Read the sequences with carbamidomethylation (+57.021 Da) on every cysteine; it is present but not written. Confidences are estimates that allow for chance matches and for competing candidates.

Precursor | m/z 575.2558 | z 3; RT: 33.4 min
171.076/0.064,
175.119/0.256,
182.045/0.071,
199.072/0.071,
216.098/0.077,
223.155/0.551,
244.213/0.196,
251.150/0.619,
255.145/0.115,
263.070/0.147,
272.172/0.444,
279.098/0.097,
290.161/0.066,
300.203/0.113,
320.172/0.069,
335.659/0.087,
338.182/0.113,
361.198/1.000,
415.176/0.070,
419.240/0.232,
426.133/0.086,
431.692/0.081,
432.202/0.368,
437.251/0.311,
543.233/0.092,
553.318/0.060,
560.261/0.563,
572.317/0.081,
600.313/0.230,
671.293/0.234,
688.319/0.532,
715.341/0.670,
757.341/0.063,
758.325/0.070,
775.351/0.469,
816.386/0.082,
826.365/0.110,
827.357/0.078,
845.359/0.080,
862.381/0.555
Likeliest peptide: HISVYDM[Oxidation]SSQQCPR
Match probability: 0.99
Molecular formula: C70H110N22O25S2; Monoisotopic mass: 1722.7454 Da; Share of listed intensity explained: 78%; Backbone bonds with an ion: 12 of 13; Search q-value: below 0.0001
Fragment annotation:
171.076/0.064 unknown,
175.119/0.256 y1,
182.045/0.071 unknown,
199.072/0.071 unknown,
216.098/0.077 internal SQ,
223.155/0.551 a2,
244.213/0.196 unknown,
251.150/0.619 b2,
255.145/0.115 y2-17,
263.070/0.147 internal DM[Oxidation],
272.172/0.444 y2,
279.098/0.097 internal YD,
290.161/0.066 unknown,
300.203/0.113 unknown,
320.172/0.069 b3-18,
335.659/0.087 unknown,
338.182/0.113 b3,
361.198/1.000 unknown,
415.176/0.070 y3-17,
419.240/0.232 b4-18,
426.133/0.086 internal YDM[Oxidation],
431.692/0.081 b7^2+,
432.202/0.368 y3,
437.251/0.311 b4,
543.233/0.092 y4-17,
553.318/0.060 unknown,
560.261/0.563 y4,
572.317/0.081 a5,
600.313/0.230 b5,
671.293/0.234 y5-17,
688.319/0.532 y5,
715.341/0.670 b6,
757.341/0.063 y6-18,
758.325/0.070 y6-17,
775.351/0.469 y6,
816.386/0.082 unknown,
826.365/0.110 unknown,
827.357/0.078 unknown,
845.359/0.080 y7-17,
862.381/0.555 b7

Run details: Species of origin: Entamoeba histolytica HM-1:IMSS. Conditions of this sample: strain: HM-1:IMSS; material: trophozoites; genotype: empty vector (pEhEx-HA mock); treatment: DSP crosslinking; medium: BIS medium; extract: anti-HA co-immunoprecipitation eluate. Proteolysis was carried out with trypsin. Spectra from Orbitrap Fusion Lumos.